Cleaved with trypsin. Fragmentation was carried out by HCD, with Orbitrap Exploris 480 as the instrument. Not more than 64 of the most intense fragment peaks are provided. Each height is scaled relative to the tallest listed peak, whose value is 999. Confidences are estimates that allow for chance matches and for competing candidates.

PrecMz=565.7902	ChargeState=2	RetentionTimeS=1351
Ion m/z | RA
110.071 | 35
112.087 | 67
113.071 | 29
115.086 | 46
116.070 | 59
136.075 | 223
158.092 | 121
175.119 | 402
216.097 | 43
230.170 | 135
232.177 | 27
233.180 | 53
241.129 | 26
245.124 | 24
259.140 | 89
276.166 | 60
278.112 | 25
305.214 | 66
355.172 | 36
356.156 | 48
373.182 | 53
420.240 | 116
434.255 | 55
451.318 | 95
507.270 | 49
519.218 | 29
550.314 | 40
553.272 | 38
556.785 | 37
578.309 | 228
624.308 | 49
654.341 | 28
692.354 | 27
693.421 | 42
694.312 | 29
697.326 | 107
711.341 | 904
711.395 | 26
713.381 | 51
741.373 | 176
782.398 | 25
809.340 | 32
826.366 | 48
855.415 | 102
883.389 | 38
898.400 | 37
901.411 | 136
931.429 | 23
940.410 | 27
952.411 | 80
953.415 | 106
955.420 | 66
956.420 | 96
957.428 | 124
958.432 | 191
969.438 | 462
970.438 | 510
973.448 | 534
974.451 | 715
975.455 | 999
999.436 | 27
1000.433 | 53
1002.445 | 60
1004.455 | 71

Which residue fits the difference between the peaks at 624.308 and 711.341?
The observed gap, 87.033, agrees with the residue mass of serine (S), 87.032.

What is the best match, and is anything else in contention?
(tmtpro)-DSAYNTR
Conf.: 99%

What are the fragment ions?
m/z 175.119: y1
m/z 276.166: y2
m/z 553.272: y4
m/z 624.308: y5
m/z 711.341: y6
m/z 420.240: b1
m/z 507.270: b2
m/z 578.309: b3
m/z 741.373: b4
m/z 855.415: b5
m/z 158.092: y1-NH3
m/z 259.140: y2-NH3
m/z 373.182: y3-NH3
m/z 694.312: y6-NH3
m/z 550.314: a3
m/z 713.381: a4
m/z 556.785: p-H2O^2+
m/z 112.087: imm(R-NH3)
m/z 136.075: imm(Y)
m/z 305.214: intact tag

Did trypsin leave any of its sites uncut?
Count: 0.

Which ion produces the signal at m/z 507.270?
m/z 507.270 corresponds to b2, i.e. the first 2 residues (DS), charge 1+.